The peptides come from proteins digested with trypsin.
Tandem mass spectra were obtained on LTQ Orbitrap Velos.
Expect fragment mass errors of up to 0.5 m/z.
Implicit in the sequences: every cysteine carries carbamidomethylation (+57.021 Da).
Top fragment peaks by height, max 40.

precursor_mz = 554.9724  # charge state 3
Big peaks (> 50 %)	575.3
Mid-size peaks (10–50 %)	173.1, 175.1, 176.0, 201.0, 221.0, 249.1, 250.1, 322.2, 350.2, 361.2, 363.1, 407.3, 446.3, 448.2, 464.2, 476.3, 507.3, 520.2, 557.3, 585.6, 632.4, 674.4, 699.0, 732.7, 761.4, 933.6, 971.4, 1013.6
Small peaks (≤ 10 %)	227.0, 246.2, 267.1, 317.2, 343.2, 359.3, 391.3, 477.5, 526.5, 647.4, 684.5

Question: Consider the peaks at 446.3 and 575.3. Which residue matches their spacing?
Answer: The observed gap, 129.0, agrees with the residue mass of glutamate (E), 129.0.

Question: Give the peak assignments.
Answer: y1 = 175.1, y2 = 246.2, y3 = 359.3, y4 = 446.3, y5 = 575.3, y6 = 674.4, y9 = 1013.6, y9^2+ = 507.3, y10^2+ = 585.6, y12^2+ = 699.0, b2 = 267.1, y5-H2O = 557.3, b2-H2O = 249.1, b3-H2O = 363.1, b4-H2O = 476.3, b5-H2O = 632.4, b4-H2O 13C = 477.5

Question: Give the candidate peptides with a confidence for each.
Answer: EHNIRPELVESLAR
Conf.: 99%

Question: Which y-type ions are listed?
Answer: y1, y2, y3, y4, y5, y6, y9, y10 and y12.